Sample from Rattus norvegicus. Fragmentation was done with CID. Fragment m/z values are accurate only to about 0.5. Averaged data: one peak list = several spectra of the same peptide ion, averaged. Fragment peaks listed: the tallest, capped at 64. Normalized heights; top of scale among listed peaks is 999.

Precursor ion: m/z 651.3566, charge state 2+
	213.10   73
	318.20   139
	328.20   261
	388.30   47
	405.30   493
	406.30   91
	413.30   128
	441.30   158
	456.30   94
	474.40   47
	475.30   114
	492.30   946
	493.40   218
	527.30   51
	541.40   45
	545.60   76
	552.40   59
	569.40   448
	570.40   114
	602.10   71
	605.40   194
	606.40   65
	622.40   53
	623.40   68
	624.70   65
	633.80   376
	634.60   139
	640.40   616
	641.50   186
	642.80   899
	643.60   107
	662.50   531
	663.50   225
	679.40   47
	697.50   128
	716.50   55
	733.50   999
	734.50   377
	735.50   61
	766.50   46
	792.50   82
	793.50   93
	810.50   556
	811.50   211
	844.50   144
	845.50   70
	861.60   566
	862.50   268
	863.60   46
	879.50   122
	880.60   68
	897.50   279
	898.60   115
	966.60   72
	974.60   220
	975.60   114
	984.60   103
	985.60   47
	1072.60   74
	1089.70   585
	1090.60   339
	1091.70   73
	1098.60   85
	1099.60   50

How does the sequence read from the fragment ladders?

The precursor ion at m/z 651.3566 carries charge 2+, so its neutral mass is 1300.699 Da.

Here is the y series, read from the C-terminus and starting from water plus a proton (19.018):
y? 318.20: +299.18 = a gap, perhaps L/I + W
y? 405.30: +87.10 = S
y? 492.30: +87.00 = S
y? 605.40: +113.10 = L/I
y? 662.50: +57.10 = G
y? 733.50: +71.00 = A
y? 861.60: +128.10 = K/Q
y? 974.60: +113.00 = L/I
y? 1089.70: +115.10 = D
Subtracting the last y ion from MH+: 212.01 = a gap, perhaps D + P, or L/I + V

b series | from N-terminus | start H+ (1.007):
b2 213.10: +212.09 = a gap, perhaps D + P, or L/I + V
b3 328.20: +115.10 = D
b4 441.30: +113.10 = L/I
b5 569.40: +128.10 = K/Q
b6 640.40: +71.00 = A
b7 697.50: +57.10 = G
b8 810.50: +113.00 = L/I
b9 897.50: +87.00 = S
b10 984.60: +87.10 = S
b11 1098.60: +114.00 = N
Delta (MH+ - H2O - last b): 185.10 = a gap, perhaps A + N, or G + K/Q

What the steps support is {212.09}DL(K/Q)AGLSSN{185.10}; they leave the rest open. Read L as L or I.

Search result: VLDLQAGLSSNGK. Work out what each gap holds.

212.09: VL, 212.152 by calculation
185.10: GK, 185.116 by calculation
The peptide's calculated mass is 1300.699 Da.

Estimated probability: 0.99
Peaks accounted for: b(2) (213.10) | y(3) (318.20) | b(3) (328.20) | y(4)-NH3 (388.30) | y(4) (405.30) | y(4) iso1 (406.30) | a(4) (413.30) | b(4) (441.30) | y(5)-H2O (474.40) | y(5)-NH3 (475.30) | y(5) (492.30) | y(5) iso1 (493.40) | a(5) (541.40) | b(5)-NH3 (552.40) | b(5) (569.40) | b(5) iso1 (570.40) | y(12)++ (602.10) | y(6) (605.40) | y(6) iso1 (606.40) | b(6)-H2O (622.40) | b(6)-NH3 (623.40) | b(6) (640.40) | b(6) iso1 (641.50) | parent-H2O++ (642.80) | y(7) (662.50) | y(7) iso1 (663.50) | b(7)-H2O (679.40) | b(7) (697.50) | y(8)-NH3 (716.50) | y(8) (733.50) | y(8) iso1 (734.50) | b(8)-H2O (792.50) | b(8)-NH3 (793.50) | b(8) (810.50) | b(8) iso1 (811.50) | y(9)-NH3 (844.50) | y(9)-NH3 iso1 (845.50) | y(9) (861.60) | y(9) iso1 (862.50) | b(9)-H2O (879.50) | b(9) (897.50) | b(9) iso1 (898.60) | b(10)-H2O (966.60) | y(10) (974.60) | y(10) iso1 (975.60) | b(10) (984.60) | b(10) iso1 (985.60) | y(11)-NH3 (1072.60) | y(11) (1089.70) | y(11) iso1 (1090.60) | b(11) (1098.60) | b(11) iso1 (1099.60)